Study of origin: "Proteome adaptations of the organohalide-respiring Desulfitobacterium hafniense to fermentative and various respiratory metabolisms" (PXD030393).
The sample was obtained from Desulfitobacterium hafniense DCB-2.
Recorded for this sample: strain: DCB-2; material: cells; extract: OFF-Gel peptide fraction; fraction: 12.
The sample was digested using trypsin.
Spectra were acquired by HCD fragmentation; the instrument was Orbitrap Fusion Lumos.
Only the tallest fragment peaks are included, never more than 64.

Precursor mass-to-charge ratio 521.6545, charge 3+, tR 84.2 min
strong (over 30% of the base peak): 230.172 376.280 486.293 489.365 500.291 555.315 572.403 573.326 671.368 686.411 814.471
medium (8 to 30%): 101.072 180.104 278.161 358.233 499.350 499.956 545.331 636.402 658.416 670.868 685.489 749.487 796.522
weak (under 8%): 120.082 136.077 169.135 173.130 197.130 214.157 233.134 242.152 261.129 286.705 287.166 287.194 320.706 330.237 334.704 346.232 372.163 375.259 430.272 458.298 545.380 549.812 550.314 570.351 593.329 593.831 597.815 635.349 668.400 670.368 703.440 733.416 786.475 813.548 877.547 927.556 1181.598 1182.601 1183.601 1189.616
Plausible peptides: {"(+229.16)-GAQSIQLM(+15.99)IK(+229.16)": "high"}
PTMs: a TMT 6/10/11-plex tag on the N-terminus, oxidation on M8 and a TMT 6/10/11-plex tag on K10; Calculated monoisotopic mass: 1561.9267 Da; Intensity explained: 69%; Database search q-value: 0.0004; Protein's organism: Desulfitobacterium hafniense; Neutral mass: 1561.942 Da
Labelled peaks: {"573.326": "b4", "376.280": "y1", "489.365": "y2", "486.293": "b3", "555.315": "b4-H2O", "572.403": "y3-CH4SO", "686.411": "b5", "230.172": "intact tag", "814.471": "b6", "685.489": "y4-CH4SO", "545.331": "a4", "658.416": "a5", "358.233": "b2", "636.402": "y3", "101.072": "Q immonium", "749.487": "y4", "813.548": "y5-CH4SO", "458.298": "a3", "330.237": "a2", "668.400": "b5-H2O", "786.475": "a6", "242.152": "IQ internal", "233.134": "LM(+15.99)-CO internal", "927.556": "b7", "261.129": "LM(+15.99) internal", "287.194": "b1", "214.157": "IQ-CO internal", "877.547": "y5"}